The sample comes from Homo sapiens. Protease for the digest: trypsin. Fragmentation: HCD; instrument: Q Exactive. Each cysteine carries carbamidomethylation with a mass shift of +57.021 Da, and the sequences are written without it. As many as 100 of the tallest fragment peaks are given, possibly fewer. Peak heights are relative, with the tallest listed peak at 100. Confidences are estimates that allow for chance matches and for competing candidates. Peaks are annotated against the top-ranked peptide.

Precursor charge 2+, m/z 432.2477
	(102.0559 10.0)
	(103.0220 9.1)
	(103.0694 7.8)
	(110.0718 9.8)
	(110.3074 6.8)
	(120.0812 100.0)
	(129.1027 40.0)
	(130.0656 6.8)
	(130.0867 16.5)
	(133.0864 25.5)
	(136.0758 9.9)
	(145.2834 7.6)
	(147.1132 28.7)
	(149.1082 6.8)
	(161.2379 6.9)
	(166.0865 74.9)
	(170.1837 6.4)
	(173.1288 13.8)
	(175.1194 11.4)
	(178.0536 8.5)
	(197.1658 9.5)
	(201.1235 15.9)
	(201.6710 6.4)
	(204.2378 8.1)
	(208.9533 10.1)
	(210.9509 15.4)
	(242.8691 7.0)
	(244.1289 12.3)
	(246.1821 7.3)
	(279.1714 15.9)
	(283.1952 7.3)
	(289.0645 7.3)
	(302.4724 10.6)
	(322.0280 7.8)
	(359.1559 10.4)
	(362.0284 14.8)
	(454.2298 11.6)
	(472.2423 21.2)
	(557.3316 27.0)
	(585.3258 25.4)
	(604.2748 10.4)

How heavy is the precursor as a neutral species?
Result 862.481 Da; calc: (m/z − 1.00728) × 2.

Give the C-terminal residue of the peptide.
F, phenylalanine.

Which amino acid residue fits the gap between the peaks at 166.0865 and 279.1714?
Gap of 113.0849 observed, consistent with residue mass 113.0841 for leucine or isoleucine (L/I).

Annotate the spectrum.
y1+ +F = 166.0865 | y2+ +L = 279.1714 | b2+ +KD = 244.1289 | b3+ +D = 359.1559 | b4+ +I = 472.2423 | b5+ +I = 585.3258 | b4-H2O+ = 454.2298 | a5+ = 557.3316 | immonium F = 120.0812

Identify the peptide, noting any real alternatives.
* KDDIILF: firm